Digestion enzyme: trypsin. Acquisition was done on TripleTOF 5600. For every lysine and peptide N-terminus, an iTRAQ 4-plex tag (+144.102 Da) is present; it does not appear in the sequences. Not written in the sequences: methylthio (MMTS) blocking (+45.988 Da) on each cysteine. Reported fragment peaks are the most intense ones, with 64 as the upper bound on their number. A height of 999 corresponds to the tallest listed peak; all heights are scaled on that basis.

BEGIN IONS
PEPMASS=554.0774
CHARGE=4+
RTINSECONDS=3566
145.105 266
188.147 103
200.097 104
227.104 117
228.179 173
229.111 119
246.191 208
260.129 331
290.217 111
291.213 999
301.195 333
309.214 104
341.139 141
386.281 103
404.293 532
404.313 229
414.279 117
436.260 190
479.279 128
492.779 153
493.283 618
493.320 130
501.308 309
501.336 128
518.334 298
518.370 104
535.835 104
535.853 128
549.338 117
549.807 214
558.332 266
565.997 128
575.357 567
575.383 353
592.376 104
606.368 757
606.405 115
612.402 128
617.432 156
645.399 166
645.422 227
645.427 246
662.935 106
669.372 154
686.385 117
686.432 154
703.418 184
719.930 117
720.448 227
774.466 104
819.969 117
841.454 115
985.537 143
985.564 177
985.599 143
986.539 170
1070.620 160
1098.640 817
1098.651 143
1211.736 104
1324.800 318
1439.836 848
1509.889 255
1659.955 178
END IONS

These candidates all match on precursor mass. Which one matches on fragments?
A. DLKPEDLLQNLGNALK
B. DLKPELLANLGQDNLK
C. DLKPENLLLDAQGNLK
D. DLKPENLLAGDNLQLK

DLKPENLLLDAQGNLK, candidate C. b and y ions with a match: 5 for A, 6 for B, 17 for C and 10 for D.

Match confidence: 99%
Matched peaks:
227.104 int(PE)
291.213 y1
404.293 y2
436.260 b5²⁺
492.779 y8-H2O²⁺
493.283 b6²⁺
501.308 y3-NH3
518.334 y3
549.807 y9-NH3²⁺
558.332 y9²⁺
575.357 y4
606.368 b8²⁺
617.432 a3
645.422 b3
686.385 y5-NH3
703.418 y5
774.466 y6
819.969 b12²⁺
985.537 y8-NH3
985.564 b6
986.539 y8-NH3 iso1
1098.640 b7
1211.736 b8
1324.800 b9
1439.836 b10